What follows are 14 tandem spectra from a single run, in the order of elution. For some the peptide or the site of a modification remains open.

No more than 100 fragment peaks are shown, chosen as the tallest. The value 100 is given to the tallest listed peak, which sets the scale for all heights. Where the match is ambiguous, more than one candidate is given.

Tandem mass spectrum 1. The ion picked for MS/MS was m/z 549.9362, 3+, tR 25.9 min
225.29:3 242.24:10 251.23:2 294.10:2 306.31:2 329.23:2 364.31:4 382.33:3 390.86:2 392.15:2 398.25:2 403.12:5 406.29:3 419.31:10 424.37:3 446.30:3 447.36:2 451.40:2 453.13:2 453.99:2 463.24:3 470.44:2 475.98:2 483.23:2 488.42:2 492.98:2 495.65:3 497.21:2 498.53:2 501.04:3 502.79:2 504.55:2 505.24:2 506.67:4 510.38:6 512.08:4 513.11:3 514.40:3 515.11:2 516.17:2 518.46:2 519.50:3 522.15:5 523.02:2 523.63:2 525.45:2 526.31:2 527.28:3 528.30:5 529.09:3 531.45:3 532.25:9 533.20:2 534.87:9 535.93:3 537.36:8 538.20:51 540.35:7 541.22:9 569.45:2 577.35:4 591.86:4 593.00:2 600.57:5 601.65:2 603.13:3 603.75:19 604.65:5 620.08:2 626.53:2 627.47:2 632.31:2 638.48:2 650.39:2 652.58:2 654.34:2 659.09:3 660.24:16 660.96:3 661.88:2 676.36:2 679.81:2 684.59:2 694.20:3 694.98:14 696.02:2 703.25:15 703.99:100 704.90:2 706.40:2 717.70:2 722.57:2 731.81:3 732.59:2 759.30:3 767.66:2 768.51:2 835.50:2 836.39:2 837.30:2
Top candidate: LQSIGTEN[+0.9840]TEENRR, likely
Identified fragments:
703.99	y(12)(2+)
538.20	b(10)(2+)
603.75	y(10)(2+)
660.24	y(11)(2+)
703.25	y(5)
694.98	y(12)-H2O(2+)
242.24	b(2)

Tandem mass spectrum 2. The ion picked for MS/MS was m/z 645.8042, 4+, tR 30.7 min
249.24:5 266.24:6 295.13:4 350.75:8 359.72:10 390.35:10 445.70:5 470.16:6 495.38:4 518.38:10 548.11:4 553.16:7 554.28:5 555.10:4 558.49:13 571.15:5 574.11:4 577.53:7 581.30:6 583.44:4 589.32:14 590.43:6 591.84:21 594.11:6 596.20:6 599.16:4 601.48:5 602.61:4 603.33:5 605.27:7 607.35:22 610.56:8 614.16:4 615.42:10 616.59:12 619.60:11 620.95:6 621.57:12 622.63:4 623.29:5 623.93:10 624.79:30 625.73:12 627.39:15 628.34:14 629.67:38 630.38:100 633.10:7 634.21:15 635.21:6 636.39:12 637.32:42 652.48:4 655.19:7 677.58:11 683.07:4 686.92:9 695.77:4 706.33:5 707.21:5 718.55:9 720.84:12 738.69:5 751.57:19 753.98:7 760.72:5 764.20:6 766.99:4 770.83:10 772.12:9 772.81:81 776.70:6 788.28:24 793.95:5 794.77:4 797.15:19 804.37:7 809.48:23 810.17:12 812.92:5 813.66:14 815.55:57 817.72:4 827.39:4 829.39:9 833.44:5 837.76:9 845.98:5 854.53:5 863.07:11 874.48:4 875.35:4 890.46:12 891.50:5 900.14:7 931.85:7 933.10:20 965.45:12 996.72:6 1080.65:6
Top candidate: HQGVMVGM[+15.9949]GQK[+57.0215]DSYVGDEAQSKR, unlikely / HQGVMVGM[+15.9949]GQKD[+57.0215]SYVGDEAQSKR, unlikely
Too few site-determining ions to place the modification firmly.
Identified fragments under the best match:
772.81	y(21)(3+)
624.79	y(16)(3+)
589.32	y(5)
890.46	y(8)
863.07	y(15)(2+)
770.83	y(13)(2+)
390.35	y(3)
518.38	y(4)
359.72	y(6)(2+)
718.55	y(6)
553.16	b(5)
590.43	y(5) iso1
266.24	b(2)
891.50	y(8) iso1
833.44	y(7)

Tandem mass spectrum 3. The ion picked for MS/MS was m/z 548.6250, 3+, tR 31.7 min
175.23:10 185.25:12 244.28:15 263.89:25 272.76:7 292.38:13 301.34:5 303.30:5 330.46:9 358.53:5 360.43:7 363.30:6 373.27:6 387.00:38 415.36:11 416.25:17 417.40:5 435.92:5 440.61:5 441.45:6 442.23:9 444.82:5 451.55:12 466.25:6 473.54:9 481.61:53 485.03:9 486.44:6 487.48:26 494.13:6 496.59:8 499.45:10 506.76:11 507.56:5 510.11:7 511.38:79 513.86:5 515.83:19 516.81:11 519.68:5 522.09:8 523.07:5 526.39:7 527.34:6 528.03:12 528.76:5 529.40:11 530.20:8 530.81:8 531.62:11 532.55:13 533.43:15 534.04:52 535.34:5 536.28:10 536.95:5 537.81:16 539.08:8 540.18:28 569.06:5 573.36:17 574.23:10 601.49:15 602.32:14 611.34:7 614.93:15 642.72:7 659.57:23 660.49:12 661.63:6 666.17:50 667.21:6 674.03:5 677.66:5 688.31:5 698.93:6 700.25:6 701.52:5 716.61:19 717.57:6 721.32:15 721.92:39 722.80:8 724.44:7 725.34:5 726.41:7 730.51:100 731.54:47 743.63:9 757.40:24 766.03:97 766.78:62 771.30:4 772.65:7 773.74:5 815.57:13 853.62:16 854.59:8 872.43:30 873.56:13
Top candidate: IAEK[+57.0215]DEEIDQLKR, possible / IAEKD[+57.0215]EEIDQLKR, unlikely / IAEKDE[+57.0215]EIDQLKR, unlikely
Too few site-determining ions to place the modification firmly.
Identified fragments under the best match:
730.51	y(11)(2+)
766.03	y(12)(2+)
511.38	y(12)(3+)
666.17	y(10)(2+)
387.00	y(6)(2+)
872.43	b(7)
659.57	y(5)
515.83	y(8)(2+)
573.36	y(9)(2+)
416.25	y(3)
614.93	b(10)(2+)
873.56	b(7) iso1
660.49	y(5) iso1
451.55	y(7)(2+)
185.25	b(2)
499.45	b(4)
175.23	y(1)
330.46	y(5)(2+)
303.30	y(2)
417.40	y(3) iso1

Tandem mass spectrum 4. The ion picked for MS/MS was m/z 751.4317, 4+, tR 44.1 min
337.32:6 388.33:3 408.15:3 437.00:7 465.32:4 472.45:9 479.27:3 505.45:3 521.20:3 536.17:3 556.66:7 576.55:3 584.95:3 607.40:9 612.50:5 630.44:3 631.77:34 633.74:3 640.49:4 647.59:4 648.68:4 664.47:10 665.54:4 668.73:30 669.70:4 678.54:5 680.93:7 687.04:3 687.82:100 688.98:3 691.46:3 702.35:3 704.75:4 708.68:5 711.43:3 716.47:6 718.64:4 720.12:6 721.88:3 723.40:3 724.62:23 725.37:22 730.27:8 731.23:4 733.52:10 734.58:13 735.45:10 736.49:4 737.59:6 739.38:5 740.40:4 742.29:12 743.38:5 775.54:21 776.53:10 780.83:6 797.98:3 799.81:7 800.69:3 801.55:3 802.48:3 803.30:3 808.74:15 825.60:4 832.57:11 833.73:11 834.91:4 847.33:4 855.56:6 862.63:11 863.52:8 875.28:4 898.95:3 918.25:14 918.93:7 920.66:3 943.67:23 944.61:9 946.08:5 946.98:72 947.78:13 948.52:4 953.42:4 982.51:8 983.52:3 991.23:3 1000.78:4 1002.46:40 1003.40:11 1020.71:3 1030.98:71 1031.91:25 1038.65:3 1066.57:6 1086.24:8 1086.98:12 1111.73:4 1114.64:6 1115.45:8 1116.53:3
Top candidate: KPAAAPAPAPAPAPAPAKPKEEK[+57.0215]IDLSAIK, unlikely / KPAAAPAPAPAPAPAPAKPKEEKID[+57.0215]LSAIK, unlikely / KPAAAPAPAPAPAPAPAKPK[+57.0215]EEKIDLSAIK, unlikely
Too few site-determining ions to place the modification firmly.
Identified fragments under the best match:
687.82	y(19)(3+)
946.98	y(17)(2+)
1030.98	y(19)(2+)
943.67	b(11)
724.62	b(17)(2+)
775.54	b(9)
862.63	y(15)(2+) or b(26)(3+)
776.53	b(9) iso1
472.45	b(11)(2+)
607.40	b(7)
1111.73	b(13)

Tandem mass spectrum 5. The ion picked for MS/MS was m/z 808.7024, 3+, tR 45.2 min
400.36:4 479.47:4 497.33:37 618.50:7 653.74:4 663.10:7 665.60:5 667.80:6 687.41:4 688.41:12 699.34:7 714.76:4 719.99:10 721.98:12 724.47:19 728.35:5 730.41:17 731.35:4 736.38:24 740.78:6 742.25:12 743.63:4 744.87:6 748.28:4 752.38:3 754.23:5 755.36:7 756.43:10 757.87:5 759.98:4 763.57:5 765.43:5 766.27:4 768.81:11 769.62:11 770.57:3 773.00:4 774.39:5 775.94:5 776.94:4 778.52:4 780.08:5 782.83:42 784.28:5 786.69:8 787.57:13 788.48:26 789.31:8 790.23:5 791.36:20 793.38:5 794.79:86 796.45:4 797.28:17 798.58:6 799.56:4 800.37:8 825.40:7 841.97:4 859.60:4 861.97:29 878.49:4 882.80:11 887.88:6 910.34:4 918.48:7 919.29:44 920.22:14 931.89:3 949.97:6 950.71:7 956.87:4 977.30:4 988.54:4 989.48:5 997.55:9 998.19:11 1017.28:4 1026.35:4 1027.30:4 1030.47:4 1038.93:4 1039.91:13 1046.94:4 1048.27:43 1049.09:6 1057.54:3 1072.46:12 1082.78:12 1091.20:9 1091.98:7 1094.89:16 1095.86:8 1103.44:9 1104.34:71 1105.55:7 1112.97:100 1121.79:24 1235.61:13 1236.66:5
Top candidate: TVETRDGQVIN[+0.9840]ETSQHHDDLE, possible / TVETRDGQVINETSQ[+0.9840]HHDDLE, unlikely
Too few site-determining ions to place the modification firmly.
Identified fragments under the best match:
1112.97	y(19)(2+)
919.29	y(16)(2+)
1048.27	y(18)(2+)
861.97	y(15)(2+)
742.25	y(19)(3+) or b(7)-NH3
1082.78	b(19)(2+)
769.62	y(13)(2+)
719.99	y(12)(2+)
997.55	y(17)(2+)
765.43	y(6)

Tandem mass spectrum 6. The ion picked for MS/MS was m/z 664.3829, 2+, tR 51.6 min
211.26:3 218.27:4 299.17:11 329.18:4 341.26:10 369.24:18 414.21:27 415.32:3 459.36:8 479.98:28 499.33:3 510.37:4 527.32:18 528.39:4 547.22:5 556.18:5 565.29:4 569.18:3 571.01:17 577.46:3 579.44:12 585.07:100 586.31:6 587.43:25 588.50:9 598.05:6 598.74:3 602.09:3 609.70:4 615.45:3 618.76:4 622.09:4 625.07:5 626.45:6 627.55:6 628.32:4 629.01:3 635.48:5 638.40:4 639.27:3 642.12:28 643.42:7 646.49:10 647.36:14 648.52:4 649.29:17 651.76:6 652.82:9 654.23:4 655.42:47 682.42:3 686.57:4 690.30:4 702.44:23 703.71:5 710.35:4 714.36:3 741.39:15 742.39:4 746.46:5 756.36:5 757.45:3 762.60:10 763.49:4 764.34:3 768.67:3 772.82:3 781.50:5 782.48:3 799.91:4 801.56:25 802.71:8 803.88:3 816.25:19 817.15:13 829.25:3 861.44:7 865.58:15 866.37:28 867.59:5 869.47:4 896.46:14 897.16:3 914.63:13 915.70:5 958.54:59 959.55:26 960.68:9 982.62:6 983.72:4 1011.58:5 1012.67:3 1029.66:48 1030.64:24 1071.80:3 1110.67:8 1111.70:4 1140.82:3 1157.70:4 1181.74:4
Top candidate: [+57.0215]-LQDLVDKLQAK, likely
Identified fragments:
1029.66	y(9)
655.42	parent-H2O(2+)
414.21	b(3)
587.43	y(5)
801.56	y(7)
1030.64	y(9) iso1
702.44	y(6)
527.32	b(4)
741.39	b(6)
914.63	y(8)
579.44	y(10)(2+)
299.17	b(2)
588.50	y(5) iso1
459.36	y(4)
1110.67	b(9)
802.71	y(7) iso1
626.45	b(5)
982.62	b(8)
1011.58	y(9)-H2O
915.70	y(8) iso1
218.27	y(2)
869.47	b(7)
1157.70	y(10)
742.39	b(6) iso1
329.18	y(3)-NH3
528.39	b(4) iso1
1181.74	b(10)
510.37	b(4)-NH3
1111.70	b(9) iso1
983.72	b(8) iso1
415.32	b(3) iso1
499.33	a(4)

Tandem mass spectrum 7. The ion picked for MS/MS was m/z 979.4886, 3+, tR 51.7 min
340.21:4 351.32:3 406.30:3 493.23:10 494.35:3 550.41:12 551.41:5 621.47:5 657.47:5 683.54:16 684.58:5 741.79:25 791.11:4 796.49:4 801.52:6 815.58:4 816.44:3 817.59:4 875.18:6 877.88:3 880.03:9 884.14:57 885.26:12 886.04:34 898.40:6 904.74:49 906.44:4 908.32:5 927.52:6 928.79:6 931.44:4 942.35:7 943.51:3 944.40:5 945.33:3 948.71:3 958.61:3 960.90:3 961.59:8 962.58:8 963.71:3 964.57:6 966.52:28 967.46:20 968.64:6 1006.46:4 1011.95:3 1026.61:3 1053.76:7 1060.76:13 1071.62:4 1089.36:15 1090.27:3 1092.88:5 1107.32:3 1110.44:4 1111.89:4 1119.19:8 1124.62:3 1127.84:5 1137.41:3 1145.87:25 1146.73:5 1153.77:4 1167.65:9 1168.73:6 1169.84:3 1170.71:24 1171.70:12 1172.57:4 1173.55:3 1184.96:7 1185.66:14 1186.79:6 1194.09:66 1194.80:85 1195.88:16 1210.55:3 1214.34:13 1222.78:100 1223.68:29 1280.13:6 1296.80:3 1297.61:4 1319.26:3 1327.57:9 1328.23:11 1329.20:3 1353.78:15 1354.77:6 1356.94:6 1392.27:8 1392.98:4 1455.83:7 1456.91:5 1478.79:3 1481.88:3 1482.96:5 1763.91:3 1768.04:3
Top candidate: unidentified

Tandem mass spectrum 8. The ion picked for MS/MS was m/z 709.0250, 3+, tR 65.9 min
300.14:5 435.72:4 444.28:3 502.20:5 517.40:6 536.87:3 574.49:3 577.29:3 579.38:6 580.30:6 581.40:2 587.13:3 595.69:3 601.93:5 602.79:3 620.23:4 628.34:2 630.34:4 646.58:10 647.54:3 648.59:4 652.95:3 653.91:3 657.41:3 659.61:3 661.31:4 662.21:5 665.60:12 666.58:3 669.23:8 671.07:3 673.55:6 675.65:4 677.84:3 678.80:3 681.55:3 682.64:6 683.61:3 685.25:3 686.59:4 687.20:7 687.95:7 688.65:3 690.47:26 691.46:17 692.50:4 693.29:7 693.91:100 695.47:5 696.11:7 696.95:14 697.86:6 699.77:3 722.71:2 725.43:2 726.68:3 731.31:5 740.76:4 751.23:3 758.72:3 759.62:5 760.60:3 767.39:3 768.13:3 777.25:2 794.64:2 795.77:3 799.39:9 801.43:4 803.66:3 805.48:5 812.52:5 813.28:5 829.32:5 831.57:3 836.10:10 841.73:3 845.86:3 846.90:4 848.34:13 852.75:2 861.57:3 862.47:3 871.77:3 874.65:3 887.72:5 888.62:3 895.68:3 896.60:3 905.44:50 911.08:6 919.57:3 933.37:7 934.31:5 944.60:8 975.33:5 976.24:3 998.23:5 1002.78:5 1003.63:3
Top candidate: [+57.0215]-MKNAYEESLDQLETLKR, unlikely / MK[+57.0215]NAYEESLDQLETLKR, unlikely / M[+57.0215]KNAYEESLDQLETLKR, unlikely
Too few site-determining ions to place the modification firmly.
Identified fragments under the best match:
905.44	y(15)(2+)
848.34	y(14)(2+)
665.60	b(5)
646.58	y(5)
517.40	y(4)
887.72	y(7)
759.62	y(6)
1002.78	y(8)
1003.63	y(8) iso1
760.60	y(6) iso1
888.62	y(7) iso1

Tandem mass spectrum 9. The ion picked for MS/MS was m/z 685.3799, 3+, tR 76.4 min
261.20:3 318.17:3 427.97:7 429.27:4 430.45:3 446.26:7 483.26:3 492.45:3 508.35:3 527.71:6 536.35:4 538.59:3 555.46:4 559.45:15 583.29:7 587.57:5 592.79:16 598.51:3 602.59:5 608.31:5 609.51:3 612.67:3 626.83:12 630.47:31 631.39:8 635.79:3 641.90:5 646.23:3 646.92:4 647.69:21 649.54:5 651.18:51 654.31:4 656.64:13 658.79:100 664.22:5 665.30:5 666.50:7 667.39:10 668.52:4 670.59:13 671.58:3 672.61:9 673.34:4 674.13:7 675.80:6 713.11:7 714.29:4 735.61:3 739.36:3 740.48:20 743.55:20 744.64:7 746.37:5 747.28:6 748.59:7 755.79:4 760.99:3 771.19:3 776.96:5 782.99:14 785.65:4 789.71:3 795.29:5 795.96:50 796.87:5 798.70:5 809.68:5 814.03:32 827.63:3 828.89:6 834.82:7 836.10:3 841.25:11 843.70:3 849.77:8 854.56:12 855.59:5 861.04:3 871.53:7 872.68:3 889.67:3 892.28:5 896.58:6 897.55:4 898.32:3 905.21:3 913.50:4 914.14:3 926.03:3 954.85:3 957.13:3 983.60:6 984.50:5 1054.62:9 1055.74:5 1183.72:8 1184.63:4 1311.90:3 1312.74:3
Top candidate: DLQLRLDEAEQLALK[+57.0215]GGK, likely / DLQLRLDEAEQLALKGGK[+57.0215], unlikely
Too few site-determining ions to place the modification firmly.
Identified fragments under the best match:
658.79	y(12)(2+)
795.96	b(14)-H2O(2+)
630.47	y(6)
743.55	y(7)
559.45	y(5)
656.64	b(11)(2+)
854.56	b(7)
1054.62	b(9)
631.39	y(6) iso1
1183.72	b(10)
446.26	y(4)
744.64	y(7) iso1
871.53	y(8)
983.60	b(8)
1055.74	b(9) iso1
984.50	b(8) iso1
855.59	b(7) iso1
536.35	y(10)(2+)
1184.63	b(10) iso1
926.03	b(16)(2+)
261.20	y(3)
872.68	y(8) iso1

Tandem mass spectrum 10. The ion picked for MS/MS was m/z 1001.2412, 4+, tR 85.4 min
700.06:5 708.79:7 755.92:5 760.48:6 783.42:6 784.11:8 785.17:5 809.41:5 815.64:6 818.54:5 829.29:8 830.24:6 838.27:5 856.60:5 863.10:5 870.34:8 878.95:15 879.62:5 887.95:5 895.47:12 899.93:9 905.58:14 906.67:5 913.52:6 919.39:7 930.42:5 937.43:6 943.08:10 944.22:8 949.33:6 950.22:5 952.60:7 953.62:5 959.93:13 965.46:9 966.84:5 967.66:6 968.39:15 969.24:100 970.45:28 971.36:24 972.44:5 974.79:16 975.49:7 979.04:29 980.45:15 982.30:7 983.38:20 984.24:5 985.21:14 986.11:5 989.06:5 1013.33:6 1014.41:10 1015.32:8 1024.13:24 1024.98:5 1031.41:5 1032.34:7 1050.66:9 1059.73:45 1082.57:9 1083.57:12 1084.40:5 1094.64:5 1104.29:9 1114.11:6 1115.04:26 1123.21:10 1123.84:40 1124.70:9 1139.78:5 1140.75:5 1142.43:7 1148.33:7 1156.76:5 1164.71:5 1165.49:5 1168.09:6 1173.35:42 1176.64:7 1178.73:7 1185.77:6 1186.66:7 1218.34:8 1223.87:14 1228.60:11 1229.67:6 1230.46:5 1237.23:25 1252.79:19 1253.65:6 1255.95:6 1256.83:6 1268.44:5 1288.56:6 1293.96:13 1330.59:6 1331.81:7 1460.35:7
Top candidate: M[+15.9949]VSLLQ[+0.9840]EKNDLQLQVQAEQDNLADAEERC[+57.0215]DQLIK, unlikely / M[+15.9949]VSLLQEKN[+0.9840]DLQLQVQAEQDNLADAEERC[+57.0215]DQLIK, unlikely
Too few site-determining ions to place the modification firmly.
Identified fragments under the best match:
1059.73	y(18)(2+)
1173.35	y(20)(2+)
1123.84	y(19)(2+)
1237.23	y(21)(2+)
1024.13	y(17)(2+)
1252.79	y(32)(3+)
878.95	b(15)(2+)
905.58	y(23)(3+)
1223.87	y(31)(3+)
1293.96	y(22)(2+)
895.47	y(15)(2+)
943.08	b(16)(2+)
1050.66	y(18)-H2O(2+)
1288.56	b(11)
818.54	b(7)

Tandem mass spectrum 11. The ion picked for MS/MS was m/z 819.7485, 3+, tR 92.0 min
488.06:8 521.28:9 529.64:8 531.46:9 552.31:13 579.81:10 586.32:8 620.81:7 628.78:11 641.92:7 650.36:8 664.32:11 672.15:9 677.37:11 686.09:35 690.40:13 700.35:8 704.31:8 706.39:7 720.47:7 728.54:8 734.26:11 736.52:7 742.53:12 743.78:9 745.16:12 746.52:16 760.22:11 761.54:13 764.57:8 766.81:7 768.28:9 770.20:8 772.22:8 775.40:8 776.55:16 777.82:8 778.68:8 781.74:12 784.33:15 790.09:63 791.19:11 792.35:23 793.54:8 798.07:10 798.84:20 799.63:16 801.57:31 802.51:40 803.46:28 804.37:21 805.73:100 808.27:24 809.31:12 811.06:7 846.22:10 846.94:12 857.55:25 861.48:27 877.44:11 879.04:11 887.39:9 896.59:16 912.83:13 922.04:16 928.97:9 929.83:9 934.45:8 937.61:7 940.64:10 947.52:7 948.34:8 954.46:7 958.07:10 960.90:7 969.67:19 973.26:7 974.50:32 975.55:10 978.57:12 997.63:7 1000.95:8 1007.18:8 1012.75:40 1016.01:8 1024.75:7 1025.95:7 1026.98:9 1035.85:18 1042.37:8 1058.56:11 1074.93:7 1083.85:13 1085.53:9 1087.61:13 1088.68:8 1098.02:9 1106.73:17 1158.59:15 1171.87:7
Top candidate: [+43.0058]-RQNKDLMELQALIDSHFEAR, possible / RQNK[+43.0058]DLMELQALIDSHFEAR, unlikely
Too few site-determining ions to place the modification firmly.
Identified fragments under the best match:
790.09	b(13)-H2O(2+)
686.09	b(11)(2+)
974.50	y(8)
861.48	y(7)
1106.73	b(18)(2+)
746.52	y(6)
1158.59	y(10)
1087.61	y(9)
742.53	b(12)(2+)
1058.56	b(8)
975.55	y(8) iso1
579.81	y(10)(2+)
1088.68	y(9) iso1
1042.37	b(17)(2+)
700.35	y(12)(2+)
650.36	b(10)(2+)

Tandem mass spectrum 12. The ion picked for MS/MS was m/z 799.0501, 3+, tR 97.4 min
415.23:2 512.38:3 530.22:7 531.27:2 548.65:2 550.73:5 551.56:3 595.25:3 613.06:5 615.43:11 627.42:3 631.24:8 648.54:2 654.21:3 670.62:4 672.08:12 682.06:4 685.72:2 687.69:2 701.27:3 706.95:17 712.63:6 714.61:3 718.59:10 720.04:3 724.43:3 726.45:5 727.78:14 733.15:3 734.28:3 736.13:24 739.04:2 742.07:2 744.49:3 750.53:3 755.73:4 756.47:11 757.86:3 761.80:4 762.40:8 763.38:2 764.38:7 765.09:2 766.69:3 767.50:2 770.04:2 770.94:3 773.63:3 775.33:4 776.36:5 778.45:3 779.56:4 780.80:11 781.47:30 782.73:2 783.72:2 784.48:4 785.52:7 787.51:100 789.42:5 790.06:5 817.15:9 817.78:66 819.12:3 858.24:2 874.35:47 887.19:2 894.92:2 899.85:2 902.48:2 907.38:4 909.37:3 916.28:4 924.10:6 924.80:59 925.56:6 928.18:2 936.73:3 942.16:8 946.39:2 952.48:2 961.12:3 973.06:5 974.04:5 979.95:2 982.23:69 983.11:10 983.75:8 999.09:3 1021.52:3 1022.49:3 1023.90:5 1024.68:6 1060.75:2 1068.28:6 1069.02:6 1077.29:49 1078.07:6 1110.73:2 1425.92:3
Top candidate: ELW[+3.9949]DTLYQLETDKFEFGEK, probable
PTMs: oxidation to kynurenine on W3; Molecular formula: C110H159N23O37; Mass error: +0.7 ppm; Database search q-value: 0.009
Identified fragments:
982.23	y(16)(2+)
817.78	y(13)(2+)
924.80	y(15)(2+)
1077.29	y(17)(2+)
874.35	y(14)(2+)
736.13	y(12)(2+)
672.08	y(11)(2+)
615.43	y(10)(2+)
756.47	y(6) or b(12)(2+)
718.59	y(17)(3+)
762.40	b(6)
763.38	b(6) iso1

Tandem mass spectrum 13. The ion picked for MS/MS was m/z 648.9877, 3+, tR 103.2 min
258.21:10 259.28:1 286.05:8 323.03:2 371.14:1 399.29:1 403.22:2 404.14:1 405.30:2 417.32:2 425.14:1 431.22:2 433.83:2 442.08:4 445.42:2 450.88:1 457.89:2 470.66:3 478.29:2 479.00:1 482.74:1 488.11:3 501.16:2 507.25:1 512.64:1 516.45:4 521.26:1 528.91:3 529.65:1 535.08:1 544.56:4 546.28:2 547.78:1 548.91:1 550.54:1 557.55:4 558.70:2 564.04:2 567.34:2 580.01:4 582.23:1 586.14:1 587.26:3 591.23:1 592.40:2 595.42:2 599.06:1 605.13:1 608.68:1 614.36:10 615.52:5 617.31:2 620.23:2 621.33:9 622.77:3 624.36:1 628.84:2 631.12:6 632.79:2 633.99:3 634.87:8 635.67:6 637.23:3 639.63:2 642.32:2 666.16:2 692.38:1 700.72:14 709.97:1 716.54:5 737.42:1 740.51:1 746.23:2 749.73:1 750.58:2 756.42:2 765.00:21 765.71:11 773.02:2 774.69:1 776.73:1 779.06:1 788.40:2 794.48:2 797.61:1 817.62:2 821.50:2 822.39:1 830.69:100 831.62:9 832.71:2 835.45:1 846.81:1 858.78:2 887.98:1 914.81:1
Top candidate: [+57.0215]-DLMELQALIDSHFEAR, unlikely / D[+57.0215]LMELQALIDSHFEAR, unlikely
Too few site-determining ions to place the modification firmly.
Identified fragments under the best match:
830.69	y(14)(2+)
765.00	y(13)(2+)
700.72	y(12)(2+)
258.21	a(2)
634.87	b(11)-H2O(2+) or y(11)-H2O(2+)
286.05	b(2)
580.01	y(10)(2+)
544.56	y(9)(2+)
546.28	b(4)

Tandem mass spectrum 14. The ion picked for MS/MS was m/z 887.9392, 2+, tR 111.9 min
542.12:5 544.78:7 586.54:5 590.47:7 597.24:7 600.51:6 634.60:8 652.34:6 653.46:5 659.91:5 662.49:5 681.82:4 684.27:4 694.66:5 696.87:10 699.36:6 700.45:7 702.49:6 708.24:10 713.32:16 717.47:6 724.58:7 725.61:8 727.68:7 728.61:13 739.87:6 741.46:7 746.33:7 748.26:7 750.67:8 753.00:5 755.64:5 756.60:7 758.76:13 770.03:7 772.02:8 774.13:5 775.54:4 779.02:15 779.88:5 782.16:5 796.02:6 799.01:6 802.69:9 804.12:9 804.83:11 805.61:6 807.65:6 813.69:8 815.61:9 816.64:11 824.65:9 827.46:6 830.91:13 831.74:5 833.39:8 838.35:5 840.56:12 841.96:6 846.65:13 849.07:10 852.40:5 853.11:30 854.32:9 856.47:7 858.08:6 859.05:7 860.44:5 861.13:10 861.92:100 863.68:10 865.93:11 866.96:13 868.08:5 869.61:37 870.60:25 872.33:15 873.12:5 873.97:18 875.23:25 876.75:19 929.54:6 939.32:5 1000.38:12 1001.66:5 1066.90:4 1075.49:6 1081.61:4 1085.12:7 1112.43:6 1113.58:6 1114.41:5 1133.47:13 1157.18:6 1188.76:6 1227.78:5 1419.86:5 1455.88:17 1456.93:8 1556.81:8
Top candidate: [+57.0215]-AISEELDNALNDITSL, unlikely / AISEE[+57.0215]LDNALNDITSL, unlikely / AISE[+57.0215]ELDNALNDITSL, unlikely
Too few site-determining ions to place the modification firmly.
Identified fragments under the best match:
1455.88	b(13)
846.65	y(8)
1000.38	b(9)
815.61	b(7)
1456.93	b(13) iso1
1556.81	b(14)
700.45	b(6)
929.54	b(8)
1188.76	y(11)
1227.78	b(11)
662.49	y(6)
775.54	y(7)

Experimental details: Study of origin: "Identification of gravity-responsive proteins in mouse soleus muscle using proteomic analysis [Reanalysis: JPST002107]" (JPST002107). Species sampled: Mus musculus. Proteins were proteolysed with trypsin. MS/MS acquired on LTQ Orbitrap Elite. Expect fragment mass errors of up to 0.5 m/z.